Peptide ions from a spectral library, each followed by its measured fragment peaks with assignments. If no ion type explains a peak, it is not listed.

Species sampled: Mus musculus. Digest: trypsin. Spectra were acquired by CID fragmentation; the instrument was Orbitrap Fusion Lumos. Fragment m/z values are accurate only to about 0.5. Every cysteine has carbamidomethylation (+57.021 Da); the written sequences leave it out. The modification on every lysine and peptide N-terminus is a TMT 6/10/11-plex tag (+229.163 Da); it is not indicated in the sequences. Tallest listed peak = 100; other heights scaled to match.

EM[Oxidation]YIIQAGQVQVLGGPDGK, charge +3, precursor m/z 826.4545
433.4 3 y2
627.4 3 y4-H2O
645.4 29 y4
646.4 9 y4 13C
690.2 33 b10²⁺
702.4 42 y5
703.4 13 y5 13C
759.5 44 y6
760.5 23 y6 13C
782.5 9 b4
783.5 4 b4 13C
794.7 14 b12-H2O²⁺
803.7 100 b12²⁺
860.3 33 b13²⁺
872.5 16 y7
873.5 8 y7 13C
888.7 30 b14²⁺
895.5 6 b5
896.5 4 b5 13C
917.3 21 b15²⁺
971.6 4 y8
1005.7 3 b6-H2O
1023.6 7 b6
1024.5 4 b6 13C
1094.6 4 b7
1099.6 5 y9
1100.6 4 y9 13C
1279.7 3 b9
1378.8 6 b10
1379.8 6 b10 13C
Match confidence: 99%

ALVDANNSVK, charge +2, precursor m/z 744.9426
273.3 10 a1
301.2 19 b1
376.3 32 y1
414.3 34 b2
475.4 16 y2
513.3 21 b3
562.3 13 y3
628.4 100 b4
629.5 8 b4 13C
676.4 12 y4
699.5 10 b5
736.4 38 p-H2O²⁺
790.5 11 y5
861.5 96 y6
862.6 8 y6 13C
927.6 11 b7
976.6 45 y7
977.5 9 y7 13C
1014.6 11 b8
1075.7 21 y8
1095.5 10 b9-H2O
1113.6 20 b9
1188.7 23 y9
Match confidence: 99%